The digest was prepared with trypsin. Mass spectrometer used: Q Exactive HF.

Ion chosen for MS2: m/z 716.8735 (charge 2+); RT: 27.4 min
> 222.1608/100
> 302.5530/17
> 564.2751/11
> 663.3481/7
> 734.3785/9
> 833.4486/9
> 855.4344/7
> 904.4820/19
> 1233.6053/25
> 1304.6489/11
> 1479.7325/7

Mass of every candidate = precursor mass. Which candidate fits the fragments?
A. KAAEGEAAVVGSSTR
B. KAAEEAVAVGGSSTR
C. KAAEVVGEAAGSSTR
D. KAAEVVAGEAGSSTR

Select B (KAAEEAVAVGGSSTR). Per candidate, the matched b and y ions number 2 for A, 7 for B, 2 for C and 2 for D.

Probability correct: 0.99
Peak annotations: 564.28 [y6] | 663.35 [y7] | 734.38 [y8] | 833.45 [y9] | 904.48 [y10] | 1233.61 [y13] | 1304.65 [y14]